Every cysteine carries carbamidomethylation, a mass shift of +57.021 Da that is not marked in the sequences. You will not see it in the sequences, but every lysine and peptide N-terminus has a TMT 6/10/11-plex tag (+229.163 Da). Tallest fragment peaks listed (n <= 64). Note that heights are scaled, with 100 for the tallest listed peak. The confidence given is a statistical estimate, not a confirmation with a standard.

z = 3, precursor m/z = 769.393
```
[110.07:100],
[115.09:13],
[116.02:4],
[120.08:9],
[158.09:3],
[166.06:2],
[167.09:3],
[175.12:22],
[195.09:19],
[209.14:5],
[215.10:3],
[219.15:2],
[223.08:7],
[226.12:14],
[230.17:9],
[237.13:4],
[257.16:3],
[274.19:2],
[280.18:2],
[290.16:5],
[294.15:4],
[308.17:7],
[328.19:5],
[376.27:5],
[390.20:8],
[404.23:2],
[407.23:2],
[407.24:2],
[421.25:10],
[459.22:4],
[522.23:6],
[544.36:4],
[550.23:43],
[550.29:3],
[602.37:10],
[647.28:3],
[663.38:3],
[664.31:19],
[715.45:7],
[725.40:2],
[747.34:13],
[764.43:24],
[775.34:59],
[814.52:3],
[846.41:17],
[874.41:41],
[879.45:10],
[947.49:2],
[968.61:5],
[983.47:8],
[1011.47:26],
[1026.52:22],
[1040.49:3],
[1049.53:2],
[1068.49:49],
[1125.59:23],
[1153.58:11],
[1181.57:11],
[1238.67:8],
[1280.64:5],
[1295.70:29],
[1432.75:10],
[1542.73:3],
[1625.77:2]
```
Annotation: 175.12 y1 | 274.19 y2 | 421.25 y3 | 550.29 y4 | 663.38 y5 | 764.43 y6 | 879.45 y7 | 1026.52 y8 | 1125.59 y9 | 1238.67 y10 | 1295.70 y11 | 1432.75 y12 | 390.20 b1 | 550.23 b2 | 647.28 b3 | 775.34 b4 | 874.41 b5 | 1011.47 b6 | 1068.49 b7 | 1181.57 b8 | 1280.64 b9 | 1542.73 b11 | 158.09 y1-NH3 | 257.16 y2-NH3 | 404.23 y3-NH3 | 1625.77 b12-H2O | 522.23 a2 | 747.34 a4 | 846.41 a5 | 983.47 a6 | 1040.49 a7 | 1153.58 prec²⁺ | 167.09 internal HG-CO | 195.09 internal HG | 209.14 internal VH-CO | 226.12 internal PQ | 237.13 internal VH | 294.15 internal VHG | 308.17 internal HGI | 407.24 internal VHGI | 110.07 immonium H | 120.08 immonium F | 230.17 cleaved tag
Best hit: CCPQVHGIVFDTIEFVR
Confidence: 99%
Other possibilities: none
Modifications: only the fixed ones | Elemental formula: C100[13C]4H161N26[15N]O28S2 | Calculated mass: 2305.1550 Da | Bond coverage: 16 of 16 | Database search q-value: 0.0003 | From protein: Histidine ammonia-lyase (NEMVEDRAFT_v1g160941, A7RNI1) | Residues: 400-416

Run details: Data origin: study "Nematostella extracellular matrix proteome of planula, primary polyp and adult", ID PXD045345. This one is from Nematostella vectensis. The sample: material: decellularized mesoglea (extracellular matrix). Enzyme: trypsin. Measured on Q Exactive.